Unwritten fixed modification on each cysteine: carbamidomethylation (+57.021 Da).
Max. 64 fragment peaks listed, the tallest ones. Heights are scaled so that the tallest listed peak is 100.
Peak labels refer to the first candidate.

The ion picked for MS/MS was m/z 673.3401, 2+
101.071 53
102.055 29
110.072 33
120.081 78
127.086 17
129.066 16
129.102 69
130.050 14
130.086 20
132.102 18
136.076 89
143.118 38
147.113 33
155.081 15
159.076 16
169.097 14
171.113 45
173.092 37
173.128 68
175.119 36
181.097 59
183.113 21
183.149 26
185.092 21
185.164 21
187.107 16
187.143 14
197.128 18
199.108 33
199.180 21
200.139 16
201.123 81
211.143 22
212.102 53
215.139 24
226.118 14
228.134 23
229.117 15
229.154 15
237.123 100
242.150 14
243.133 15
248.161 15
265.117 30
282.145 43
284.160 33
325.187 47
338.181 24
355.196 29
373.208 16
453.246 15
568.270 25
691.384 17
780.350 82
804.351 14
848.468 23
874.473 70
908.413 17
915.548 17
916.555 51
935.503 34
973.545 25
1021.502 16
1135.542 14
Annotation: {"y1": 175.119, "y2": 338.181, "y4": 568.270, "y6": 780.350, "y7": 908.413, "y8": 1021.502, "y9": 1135.542, "b2": 211.143, "b3": 325.187, "a2": 183.149, "immonium Q": 101.071, "immonium E": 102.055, "immonium Y": 136.076}
Assignment: LPNLQPDTEYR
Est. probability: 99%
PTMs: none | Molecular formula: C59H92N16O20 | Calculated monoisotopic mass: 1344.6674 Da | Precursor mass error: -1.3 ppm | Explained intensity: 24% | Cleavages seen: 7 of 10 | Species: Danio rerio | Observed mass: 1344.666 Da

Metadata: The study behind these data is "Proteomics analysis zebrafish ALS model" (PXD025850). Taxonomy: Danio rerio. Sample conditions: material: whole larvae; time: 6 days post fertilization. Proteins were cut into peptides with trypsin. The data come from Q Exactive.